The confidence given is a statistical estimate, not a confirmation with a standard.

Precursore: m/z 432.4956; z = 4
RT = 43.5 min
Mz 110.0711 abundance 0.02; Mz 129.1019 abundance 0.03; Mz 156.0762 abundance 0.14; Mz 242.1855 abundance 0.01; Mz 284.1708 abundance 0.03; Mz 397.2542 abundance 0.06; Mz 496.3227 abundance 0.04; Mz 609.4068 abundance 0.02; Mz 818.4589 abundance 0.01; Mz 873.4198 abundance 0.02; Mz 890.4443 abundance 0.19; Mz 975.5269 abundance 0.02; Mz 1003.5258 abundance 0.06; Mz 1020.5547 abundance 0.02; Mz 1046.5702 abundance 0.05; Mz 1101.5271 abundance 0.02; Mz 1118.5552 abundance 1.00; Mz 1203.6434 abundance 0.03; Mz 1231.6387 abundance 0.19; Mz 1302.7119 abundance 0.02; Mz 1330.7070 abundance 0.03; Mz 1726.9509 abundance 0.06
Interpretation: GLRYREDLDLVLKH, confident
Modifications: none
Calculated mass: 1725.9526 Da
Mass error: +0.4 ppm
Intensity explained: 94%
Bond coverage: 7 of 13
Species: Bos taurus
Observed mass: 1725.953 Da
Residues whose order the peaks leave open: G1-D7
Assignments: immonium H 110.07, y1 156.08, int(LK) 242.19, y2 284.17, y3 397.25, y4 496.32, y5 609.41, b7-NH3 873.42, b7 890.44, b8 1003.53, b9-NH3 1101.53, b9 1118.56, a10 1203.64, b10 1231.64, a11 1302.71, b11 1330.71, precursor 1726.95

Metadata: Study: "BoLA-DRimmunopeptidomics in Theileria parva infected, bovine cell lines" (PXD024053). The biological source of the sample is Bos taurus. These are peptides measured without any protease digest.